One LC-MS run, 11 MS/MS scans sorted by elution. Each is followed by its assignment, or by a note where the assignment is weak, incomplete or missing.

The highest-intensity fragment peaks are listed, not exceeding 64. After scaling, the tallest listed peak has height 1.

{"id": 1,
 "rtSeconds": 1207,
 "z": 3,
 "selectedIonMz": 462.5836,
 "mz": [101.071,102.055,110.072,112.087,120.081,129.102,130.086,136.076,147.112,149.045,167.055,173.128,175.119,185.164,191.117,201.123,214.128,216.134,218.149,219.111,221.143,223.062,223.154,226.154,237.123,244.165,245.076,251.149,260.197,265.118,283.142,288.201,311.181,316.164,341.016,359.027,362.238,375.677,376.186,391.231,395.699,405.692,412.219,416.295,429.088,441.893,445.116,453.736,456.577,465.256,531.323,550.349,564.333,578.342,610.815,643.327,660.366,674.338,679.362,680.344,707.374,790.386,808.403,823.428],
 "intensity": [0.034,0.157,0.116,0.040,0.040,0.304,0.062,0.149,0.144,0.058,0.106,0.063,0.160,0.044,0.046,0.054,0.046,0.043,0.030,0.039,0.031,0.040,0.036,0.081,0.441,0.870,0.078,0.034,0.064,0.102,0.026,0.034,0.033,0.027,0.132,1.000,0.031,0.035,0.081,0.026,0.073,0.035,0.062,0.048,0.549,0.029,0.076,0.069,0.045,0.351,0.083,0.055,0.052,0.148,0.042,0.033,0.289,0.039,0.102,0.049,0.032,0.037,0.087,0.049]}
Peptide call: RGPPGLEDTTSKK (confidence 99%)
Labelled peaks:
m/z 147.112: y1
m/z 362.238: y3
m/z 564.333: y5
m/z 679.362: y6
m/z 808.403: y7
m/z 214.128: b2
m/z 311.181: b3
m/z 465.256: b5
m/z 578.342: b6
m/z 707.374: b7
m/z 129.102: y1-H2O
m/z 130.086: y1-NH3
m/z 790.386: y7-H2O
m/z 395.699: y7-H2O^2
m/z 550.349: a6
m/z 456.577: p-H2O^3
m/z 102.055: immonium E
m/z 112.087: immonium R-NH3

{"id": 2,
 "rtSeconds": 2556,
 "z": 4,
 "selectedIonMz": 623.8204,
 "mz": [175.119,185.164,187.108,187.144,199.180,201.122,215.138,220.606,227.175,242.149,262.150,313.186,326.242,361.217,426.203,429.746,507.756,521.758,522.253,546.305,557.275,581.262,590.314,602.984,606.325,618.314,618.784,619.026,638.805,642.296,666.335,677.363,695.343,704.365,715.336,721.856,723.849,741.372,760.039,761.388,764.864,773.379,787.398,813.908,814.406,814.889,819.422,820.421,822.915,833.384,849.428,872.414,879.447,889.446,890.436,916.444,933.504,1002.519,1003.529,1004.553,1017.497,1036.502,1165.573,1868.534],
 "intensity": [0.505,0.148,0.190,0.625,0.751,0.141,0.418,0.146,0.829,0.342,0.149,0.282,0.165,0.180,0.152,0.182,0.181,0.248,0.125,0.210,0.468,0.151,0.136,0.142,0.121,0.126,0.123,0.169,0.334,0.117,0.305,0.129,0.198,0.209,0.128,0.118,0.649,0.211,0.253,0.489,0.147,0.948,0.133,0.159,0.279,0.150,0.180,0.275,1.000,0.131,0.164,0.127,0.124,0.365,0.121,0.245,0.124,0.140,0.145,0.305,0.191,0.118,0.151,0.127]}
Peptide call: LTPASSTHPNLHAYLQGNTQVSR (confidence 99%)
Labelled peaks:
m/z 175.119: y1
m/z 262.150: y2
m/z 361.217: y3
m/z 590.314: y5
m/z 704.365: y6
m/z 761.388: y7
m/z 889.446: y8
m/z 1002.519: y9
m/z 1165.573: y10
m/z 849.428: y15^2
m/z 760.039: y21^3
m/z 215.138: b2
m/z 773.379: b22^3
m/z 872.414: y8-NH3
m/z 187.144: a2
m/z 581.262: int. PASSTH
m/z 1003.529: y9 iso1

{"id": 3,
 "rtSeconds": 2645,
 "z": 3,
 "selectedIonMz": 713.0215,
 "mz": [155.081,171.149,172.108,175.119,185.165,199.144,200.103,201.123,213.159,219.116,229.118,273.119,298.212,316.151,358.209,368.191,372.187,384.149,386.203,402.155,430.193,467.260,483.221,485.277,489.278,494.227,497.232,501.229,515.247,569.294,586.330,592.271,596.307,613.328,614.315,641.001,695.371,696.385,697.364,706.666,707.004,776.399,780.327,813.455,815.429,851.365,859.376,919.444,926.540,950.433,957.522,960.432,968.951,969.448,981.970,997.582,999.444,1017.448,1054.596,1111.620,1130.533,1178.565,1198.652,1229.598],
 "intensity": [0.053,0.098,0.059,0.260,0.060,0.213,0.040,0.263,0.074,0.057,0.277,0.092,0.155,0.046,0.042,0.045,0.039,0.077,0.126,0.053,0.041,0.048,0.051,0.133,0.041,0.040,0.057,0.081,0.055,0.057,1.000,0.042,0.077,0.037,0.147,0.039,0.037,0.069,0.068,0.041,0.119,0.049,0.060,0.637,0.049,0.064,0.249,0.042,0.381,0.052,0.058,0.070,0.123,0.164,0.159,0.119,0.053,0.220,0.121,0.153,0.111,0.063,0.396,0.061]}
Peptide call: SEREDEVLLVSSSRYPDR (confidence 55%); else another sequence or form (confidence 45%)
Labelled peaks:
m/z 175.119: y1
m/z 696.385: y12^2
m/z 641.001: y16^3
m/z 981.970: b17^2
m/z 273.119: y2-NH3
m/z 950.433: y8-NH3

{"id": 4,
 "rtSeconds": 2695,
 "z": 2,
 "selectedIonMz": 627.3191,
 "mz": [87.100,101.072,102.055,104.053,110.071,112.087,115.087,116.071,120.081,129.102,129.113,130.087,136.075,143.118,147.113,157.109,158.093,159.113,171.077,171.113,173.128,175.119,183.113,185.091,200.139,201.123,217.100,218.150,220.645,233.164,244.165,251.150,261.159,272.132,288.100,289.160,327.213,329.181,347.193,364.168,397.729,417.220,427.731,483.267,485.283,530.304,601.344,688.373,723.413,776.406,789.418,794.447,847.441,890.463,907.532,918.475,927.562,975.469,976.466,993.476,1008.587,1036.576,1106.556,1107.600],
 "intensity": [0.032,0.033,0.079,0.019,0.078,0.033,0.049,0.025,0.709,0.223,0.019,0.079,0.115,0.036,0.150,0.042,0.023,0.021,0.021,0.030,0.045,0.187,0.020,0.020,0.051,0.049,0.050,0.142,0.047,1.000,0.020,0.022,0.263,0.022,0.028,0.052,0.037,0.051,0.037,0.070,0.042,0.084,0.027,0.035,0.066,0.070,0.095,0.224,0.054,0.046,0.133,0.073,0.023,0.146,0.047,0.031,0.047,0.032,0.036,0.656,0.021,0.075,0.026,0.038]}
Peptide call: FICTTSAIQNR (confidence 99%)
Labelled peaks:
m/z 175.119: y1
m/z 289.160: y2
m/z 417.220: y3
m/z 530.304: y4
m/z 601.344: y5
m/z 688.373: y6
m/z 789.418: y7
m/z 890.463: y8
m/z 993.476: y9
m/z 1106.556: y10
m/z 261.159: b2
m/z 364.168: b3
m/z 157.109: y1-H2O
m/z 158.093: y1-NH3
m/z 272.132: y2-NH3
m/z 975.469: y9-H2O
m/z 233.164: a2
m/z 217.100: int. IC
m/z 101.072: immonium Q
m/z 112.087: immonium R-NH3
m/z 120.081: immonium F
m/z 129.113: immonium R
m/z 976.466: y9-H2O iso1
Further peaks fit a co-eluting peptide: RQPILDAIEAK/2 at m/z 627.36, with y1 147.113, y2 218.150, y3 347.193, b6 723.413, b7 794.447, b8 907.532, b9 1036.576

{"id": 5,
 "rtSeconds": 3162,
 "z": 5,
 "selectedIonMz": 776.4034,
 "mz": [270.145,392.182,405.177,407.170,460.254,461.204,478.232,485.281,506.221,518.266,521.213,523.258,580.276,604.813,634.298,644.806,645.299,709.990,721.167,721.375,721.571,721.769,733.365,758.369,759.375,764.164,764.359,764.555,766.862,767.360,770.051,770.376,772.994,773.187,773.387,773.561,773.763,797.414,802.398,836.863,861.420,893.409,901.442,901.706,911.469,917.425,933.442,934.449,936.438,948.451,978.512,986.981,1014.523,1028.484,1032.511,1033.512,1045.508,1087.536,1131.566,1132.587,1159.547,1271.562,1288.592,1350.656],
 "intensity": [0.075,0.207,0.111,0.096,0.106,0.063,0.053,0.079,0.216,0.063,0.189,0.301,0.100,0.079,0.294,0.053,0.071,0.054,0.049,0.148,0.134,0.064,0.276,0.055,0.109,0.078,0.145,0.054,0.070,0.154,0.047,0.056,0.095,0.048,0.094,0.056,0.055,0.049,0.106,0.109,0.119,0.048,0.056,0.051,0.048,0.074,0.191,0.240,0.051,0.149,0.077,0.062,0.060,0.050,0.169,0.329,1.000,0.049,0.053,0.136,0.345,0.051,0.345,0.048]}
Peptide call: YLHQNRVPAEPSSLLSLSASHNQLSHTDLELHQR (confidence 60%); else another sequence or form (confidence 40%)
Labelled peaks:
m/z 986.981: y17^2
m/z 721.167: y32^5
m/z 911.469: b7
m/z 604.813: b10^2
m/z 1131.566: y9-NH3
m/z 934.449: y16-H2O^2
m/z 772.994: p-NH3^5
Further peaks fit a co-eluting peptide: YVENPSQVLNCER/2 at m/z 775.87, with b3 392.182, y3 407.170, b4 506.221, y4 521.213, y5 634.298, y6 733.365, y7 861.420, y8 948.451, y9 1045.508, y10 1159.547, y11 1288.592

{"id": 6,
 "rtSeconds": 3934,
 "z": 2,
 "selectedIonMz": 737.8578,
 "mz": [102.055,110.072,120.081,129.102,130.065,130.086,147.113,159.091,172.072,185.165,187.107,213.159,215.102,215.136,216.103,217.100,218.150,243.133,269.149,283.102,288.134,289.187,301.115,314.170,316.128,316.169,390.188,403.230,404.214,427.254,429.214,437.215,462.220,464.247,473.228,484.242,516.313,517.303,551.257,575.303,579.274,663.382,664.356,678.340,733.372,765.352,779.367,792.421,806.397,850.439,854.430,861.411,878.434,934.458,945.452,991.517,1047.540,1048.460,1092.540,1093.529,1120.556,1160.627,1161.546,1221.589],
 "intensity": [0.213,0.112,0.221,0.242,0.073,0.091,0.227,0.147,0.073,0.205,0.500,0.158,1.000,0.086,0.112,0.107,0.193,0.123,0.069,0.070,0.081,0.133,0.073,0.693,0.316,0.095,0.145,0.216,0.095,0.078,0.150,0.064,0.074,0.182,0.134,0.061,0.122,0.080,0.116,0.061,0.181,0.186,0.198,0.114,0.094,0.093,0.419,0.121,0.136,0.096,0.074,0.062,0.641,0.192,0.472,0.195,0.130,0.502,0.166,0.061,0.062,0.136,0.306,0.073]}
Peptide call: DVVICPDASLEDAK (confidence 99%)
Labelled peaks:
m/z 147.113: y1
m/z 218.150: y2
m/z 462.220: y4
m/z 575.303: y5
m/z 733.372: y7
m/z 945.452: y9
m/z 473.228: y9^2
m/z 1048.460: y10
m/z 1161.546: y11
m/z 215.102: b2
m/z 314.170: b3
m/z 427.254: b4
m/z 129.102: y1-H2O
m/z 130.086: y1-NH3
m/z 187.107: a2
m/z 316.169: int. VIC
m/z 484.242: int. PDASL
m/z 102.055: immonium E
Further peaks fit a co-eluting peptide: LGEHNIDVLEGNEQFINAAK/3 at m/z 737.71, with y3 289.187, y4 403.230, b4 437.215, y5 516.313, b5 551.257, y6 663.382, b7 779.367, b8 878.434, b9 991.517, b10 1120.556

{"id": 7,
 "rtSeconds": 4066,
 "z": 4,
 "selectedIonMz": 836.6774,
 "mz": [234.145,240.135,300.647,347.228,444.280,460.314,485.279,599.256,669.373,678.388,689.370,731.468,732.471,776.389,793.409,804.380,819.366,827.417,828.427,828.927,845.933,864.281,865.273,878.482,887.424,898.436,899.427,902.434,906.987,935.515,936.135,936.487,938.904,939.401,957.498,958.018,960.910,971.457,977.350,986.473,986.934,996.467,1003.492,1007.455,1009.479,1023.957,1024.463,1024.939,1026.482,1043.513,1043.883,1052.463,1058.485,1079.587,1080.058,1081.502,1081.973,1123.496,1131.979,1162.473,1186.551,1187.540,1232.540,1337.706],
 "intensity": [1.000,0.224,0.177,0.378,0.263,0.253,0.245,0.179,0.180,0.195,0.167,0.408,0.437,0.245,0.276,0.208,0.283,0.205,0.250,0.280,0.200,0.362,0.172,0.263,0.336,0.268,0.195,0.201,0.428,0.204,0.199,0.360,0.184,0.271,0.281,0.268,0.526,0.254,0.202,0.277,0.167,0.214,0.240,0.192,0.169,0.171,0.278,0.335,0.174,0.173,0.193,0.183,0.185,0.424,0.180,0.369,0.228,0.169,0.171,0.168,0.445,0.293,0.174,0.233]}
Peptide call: SEATWGRVPSDPFTGVAFTPHSQPLPHPSLK (confidence 90%)
Labelled peaks:
m/z 347.228: y3
m/z 444.280: y4
m/z 678.388: y6
m/z 1337.706: y12
m/z 669.373: y12^2
m/z 878.482: y16^2
m/z 906.987: y17^2
m/z 957.498: y18^2
m/z 1079.587: y20^2
m/z 887.424: b8
m/z 1186.551: b11
m/z 1043.513: b20-H2O^2

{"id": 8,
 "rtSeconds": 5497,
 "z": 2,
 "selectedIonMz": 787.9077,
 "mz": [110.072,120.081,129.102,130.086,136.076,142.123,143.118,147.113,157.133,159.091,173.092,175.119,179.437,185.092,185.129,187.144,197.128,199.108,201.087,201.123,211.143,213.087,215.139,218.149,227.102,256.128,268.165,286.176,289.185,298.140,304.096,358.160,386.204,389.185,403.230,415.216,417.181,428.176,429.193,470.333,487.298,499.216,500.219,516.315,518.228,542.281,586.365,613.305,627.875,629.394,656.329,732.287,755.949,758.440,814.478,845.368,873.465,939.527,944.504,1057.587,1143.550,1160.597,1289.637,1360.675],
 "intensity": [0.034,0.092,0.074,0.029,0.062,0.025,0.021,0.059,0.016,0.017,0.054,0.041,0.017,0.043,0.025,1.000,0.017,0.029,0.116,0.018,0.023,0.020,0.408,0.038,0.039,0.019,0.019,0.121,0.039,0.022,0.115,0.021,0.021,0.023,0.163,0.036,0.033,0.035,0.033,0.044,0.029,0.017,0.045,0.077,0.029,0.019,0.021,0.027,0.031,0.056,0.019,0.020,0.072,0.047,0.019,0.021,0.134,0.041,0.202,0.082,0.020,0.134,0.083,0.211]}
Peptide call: TIAECLADELINAAK (confidence 99%)
Labelled peaks:
m/z 147.113: y1
m/z 218.149: y2
m/z 289.185: y3
m/z 403.230: y4
m/z 516.315: y5
m/z 629.394: y6
m/z 758.440: y7
m/z 873.465: y8
m/z 944.504: y9
m/z 1057.587: y10
m/z 1160.597: y11
m/z 1289.637: y12
m/z 1360.675: y13
m/z 215.139: b2
m/z 286.176: b3
m/z 415.216: b4
m/z 518.228: b5
m/z 129.102: y1-H2O
m/z 130.086: y1-NH3
m/z 201.123: y2-NH3
m/z 386.204: y4-NH3
m/z 197.128: b2-H2O
m/z 268.165: b3-H2O
m/z 500.219: b5-H2O
m/z 613.305: b6-H2O
m/z 187.144: a2
m/z 157.133: int. IA-CO
m/z 173.092: int. AE-CO
m/z 185.129: int. IA
m/z 201.087: int. AE
m/z 304.096: int. AEC
m/z 358.160: int. DEL
m/z 417.181: int. IAEC

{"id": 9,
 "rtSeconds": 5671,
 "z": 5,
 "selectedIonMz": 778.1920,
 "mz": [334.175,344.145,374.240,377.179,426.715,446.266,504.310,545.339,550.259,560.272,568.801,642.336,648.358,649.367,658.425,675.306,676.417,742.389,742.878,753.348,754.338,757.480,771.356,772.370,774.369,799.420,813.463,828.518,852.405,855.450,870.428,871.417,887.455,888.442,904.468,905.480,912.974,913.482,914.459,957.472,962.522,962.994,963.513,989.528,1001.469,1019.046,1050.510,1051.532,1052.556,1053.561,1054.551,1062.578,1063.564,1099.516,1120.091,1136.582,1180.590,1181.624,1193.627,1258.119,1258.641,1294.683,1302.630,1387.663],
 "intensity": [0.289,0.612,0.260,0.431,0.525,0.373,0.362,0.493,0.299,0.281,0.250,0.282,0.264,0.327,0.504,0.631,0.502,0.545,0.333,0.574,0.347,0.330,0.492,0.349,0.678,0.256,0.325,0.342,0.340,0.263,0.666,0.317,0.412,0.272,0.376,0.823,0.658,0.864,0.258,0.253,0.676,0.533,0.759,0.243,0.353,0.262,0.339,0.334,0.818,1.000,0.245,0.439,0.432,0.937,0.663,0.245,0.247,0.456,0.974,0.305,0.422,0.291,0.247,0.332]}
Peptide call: VQQEGQTVMLGNSEFDSLVDLISYYEKHPLYRK (confidence 90%)
Labelled peaks:
m/z 676.417: y5
m/z 813.463: y6
m/z 742.389: y11^2
m/z 912.974: y14^2
m/z 962.522: y15^2
m/z 1019.046: y16^2
m/z 1062.578: y17^2
m/z 1120.091: y18^2
m/z 1193.627: y19^2
m/z 771.356: b7
m/z 870.428: b8
m/z 1001.469: b9
m/z 904.468: y14-NH3^2
m/z 1053.561: y17-H2O^2
m/z 753.348: b7-H2O
m/z 754.338: b7-NH3
m/z 852.405: b8-H2O
m/z 913.482: y14^2 iso1

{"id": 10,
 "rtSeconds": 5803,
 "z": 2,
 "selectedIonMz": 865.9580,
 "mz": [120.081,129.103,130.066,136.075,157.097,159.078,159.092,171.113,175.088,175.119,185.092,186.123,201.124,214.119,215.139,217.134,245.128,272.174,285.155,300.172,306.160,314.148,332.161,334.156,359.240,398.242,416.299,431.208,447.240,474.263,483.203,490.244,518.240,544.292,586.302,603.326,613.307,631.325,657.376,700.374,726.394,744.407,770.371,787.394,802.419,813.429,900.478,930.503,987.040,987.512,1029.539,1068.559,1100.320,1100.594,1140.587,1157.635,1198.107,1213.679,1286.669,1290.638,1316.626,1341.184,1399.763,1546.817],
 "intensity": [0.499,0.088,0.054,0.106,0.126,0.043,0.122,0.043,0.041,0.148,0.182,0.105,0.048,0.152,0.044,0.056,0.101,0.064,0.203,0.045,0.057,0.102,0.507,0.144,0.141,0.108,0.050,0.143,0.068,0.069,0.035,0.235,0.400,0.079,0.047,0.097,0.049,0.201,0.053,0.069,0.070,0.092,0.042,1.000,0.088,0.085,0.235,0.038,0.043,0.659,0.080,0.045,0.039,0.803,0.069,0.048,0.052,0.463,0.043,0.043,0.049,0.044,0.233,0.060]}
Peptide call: SPFWILSIPSEDIAR (confidence 99%)
Labelled peaks:
m/z 175.119: y1
m/z 359.240: y3
m/z 474.263: y4
m/z 787.394: y7
m/z 900.478: y8
m/z 987.512: y9
m/z 1100.594: y10
m/z 1213.679: y11
m/z 1399.763: y12
m/z 1546.817: y13
m/z 185.092: b2
m/z 332.161: b3
m/z 518.240: b4
m/z 631.325: b5
m/z 744.407: b6
m/z 770.371: y7-NH3
m/z 314.148: b3-H2O
m/z 613.307: b5-H2O
m/z 726.394: b6-H2O
m/z 813.429: b7-H2O
m/z 157.097: a2
m/z 490.244: a4
m/z 603.326: a5
m/z 201.124: int. LS
m/z 217.134: int. PF-CO
m/z 245.128: int. PF
m/z 272.174: int. WI-CO
m/z 300.172: int. WI
m/z 306.160: int. FW-CO
m/z 334.156: int. FW
m/z 431.208: int. PFW
m/z 447.240: int. FWI
m/z 544.292: int. PFWI
m/z 657.376: int. PFWIL
m/z 120.081: immonium F
m/z 159.092: immonium W

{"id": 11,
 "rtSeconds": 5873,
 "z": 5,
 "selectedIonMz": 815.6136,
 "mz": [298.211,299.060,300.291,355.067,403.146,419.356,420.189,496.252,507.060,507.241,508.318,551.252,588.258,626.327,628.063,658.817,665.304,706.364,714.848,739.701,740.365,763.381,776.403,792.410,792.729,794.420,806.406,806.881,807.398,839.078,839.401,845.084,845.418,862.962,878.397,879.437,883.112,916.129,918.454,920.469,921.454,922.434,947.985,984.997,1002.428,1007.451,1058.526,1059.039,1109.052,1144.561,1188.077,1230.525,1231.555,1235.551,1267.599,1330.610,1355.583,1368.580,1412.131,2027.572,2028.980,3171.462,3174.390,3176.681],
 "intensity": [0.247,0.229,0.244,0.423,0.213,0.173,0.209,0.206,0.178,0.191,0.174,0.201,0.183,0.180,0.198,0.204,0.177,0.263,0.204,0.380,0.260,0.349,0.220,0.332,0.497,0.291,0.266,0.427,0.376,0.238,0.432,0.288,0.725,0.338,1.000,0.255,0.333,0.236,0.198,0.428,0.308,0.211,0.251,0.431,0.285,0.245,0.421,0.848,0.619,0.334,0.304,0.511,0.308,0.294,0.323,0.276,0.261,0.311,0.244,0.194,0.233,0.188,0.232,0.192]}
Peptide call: SSGDIQEGDLVEVVLSASATFEDFQIRPHALTVHSYR (confidence 90%)
Labelled peaks:
m/z 862.962: y14^2
m/z 920.469: y15^2
m/z 984.997: y16^2
m/z 1058.526: y17^2
m/z 1109.052: y18^2
m/z 739.701: y18^3
m/z 1144.561: y19^2
m/z 763.381: y19^3
m/z 1188.077: y20^2
m/z 845.084: y22^3
m/z 588.258: b6
m/z 1002.428: b10
m/z 1230.525: b12
m/z 845.418: y22^3 iso1

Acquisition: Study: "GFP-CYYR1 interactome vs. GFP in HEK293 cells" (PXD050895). Sampled organism(s): Homo sapiens. Recorded for this sample: strain: HEK293; material: cell lysate; extract: GFP-Trap affinity pull-down. Proteins were digested with trypsin. Spectra from Q Exactive HF-X, fragmentation method HCD.